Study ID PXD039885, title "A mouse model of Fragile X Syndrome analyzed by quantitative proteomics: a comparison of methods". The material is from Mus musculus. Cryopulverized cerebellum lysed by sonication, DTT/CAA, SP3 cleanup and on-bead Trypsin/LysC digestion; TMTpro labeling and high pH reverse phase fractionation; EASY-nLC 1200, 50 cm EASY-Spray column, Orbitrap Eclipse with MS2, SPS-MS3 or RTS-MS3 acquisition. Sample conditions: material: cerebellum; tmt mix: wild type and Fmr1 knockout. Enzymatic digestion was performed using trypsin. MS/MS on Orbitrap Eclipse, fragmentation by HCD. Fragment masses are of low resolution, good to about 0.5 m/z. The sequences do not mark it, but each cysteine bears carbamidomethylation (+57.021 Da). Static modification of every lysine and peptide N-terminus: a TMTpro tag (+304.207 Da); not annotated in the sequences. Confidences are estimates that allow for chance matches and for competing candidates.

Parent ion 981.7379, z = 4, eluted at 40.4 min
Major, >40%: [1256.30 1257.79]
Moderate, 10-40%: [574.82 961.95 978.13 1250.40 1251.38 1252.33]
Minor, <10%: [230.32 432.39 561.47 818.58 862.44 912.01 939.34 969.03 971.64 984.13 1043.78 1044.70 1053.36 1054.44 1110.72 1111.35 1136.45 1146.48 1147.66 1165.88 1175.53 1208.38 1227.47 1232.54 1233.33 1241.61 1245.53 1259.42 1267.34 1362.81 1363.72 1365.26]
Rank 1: SQGTYSDTKENGINGELTSADRETAEEVSAR, 0.90
Calculated mass: 3922.9278 Da
Precursor error: -1.3 ppm
Bonds covered: 4 of 30
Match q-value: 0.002
Protein: Microtubule-associated protein 2 (Map2, P20357)
Species: Mus musculus
Precursor neutral mass: 3922.922 Da
Peak annotations: 432.39 is y4, 561.47 is y5, 862.44 is y8, 1252.33 is b18++, 1245.53 is y11-NH3